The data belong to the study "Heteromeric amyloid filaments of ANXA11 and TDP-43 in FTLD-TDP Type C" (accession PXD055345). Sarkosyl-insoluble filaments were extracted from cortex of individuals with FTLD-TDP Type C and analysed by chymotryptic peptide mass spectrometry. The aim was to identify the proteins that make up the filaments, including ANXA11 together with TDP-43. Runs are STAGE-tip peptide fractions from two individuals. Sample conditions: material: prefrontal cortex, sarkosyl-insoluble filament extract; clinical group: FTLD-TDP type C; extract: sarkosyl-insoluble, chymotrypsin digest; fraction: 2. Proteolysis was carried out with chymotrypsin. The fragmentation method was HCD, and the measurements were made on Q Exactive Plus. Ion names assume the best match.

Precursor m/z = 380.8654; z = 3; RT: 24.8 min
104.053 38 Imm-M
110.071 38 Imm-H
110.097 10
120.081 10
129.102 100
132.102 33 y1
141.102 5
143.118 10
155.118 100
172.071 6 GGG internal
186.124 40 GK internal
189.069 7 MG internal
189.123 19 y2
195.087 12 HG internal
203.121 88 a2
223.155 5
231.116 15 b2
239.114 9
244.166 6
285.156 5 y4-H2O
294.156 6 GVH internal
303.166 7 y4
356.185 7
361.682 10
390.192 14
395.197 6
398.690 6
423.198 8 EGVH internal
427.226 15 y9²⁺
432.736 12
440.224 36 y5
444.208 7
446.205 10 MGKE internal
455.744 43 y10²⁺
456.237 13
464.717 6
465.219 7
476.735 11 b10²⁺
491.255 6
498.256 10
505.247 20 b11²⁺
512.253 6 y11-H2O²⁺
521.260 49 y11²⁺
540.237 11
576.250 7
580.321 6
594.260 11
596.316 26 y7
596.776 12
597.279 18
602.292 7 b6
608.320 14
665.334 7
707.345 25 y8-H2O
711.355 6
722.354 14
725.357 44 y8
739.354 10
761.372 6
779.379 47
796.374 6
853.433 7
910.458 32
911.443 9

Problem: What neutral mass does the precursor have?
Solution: The m/z less the proton mass (1.00728), all multiplied by 3, is 1139.574 Da.

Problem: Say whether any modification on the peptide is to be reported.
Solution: Modifications to report: none.

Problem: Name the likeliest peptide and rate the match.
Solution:
1) VMGKEGVHGGGL | confident

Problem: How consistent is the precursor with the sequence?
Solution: Expected m/z 380.8659; deviation -1.2 ppm.

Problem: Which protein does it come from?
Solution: Profilin-2 (PFN2, P35080), residues 113 to 124.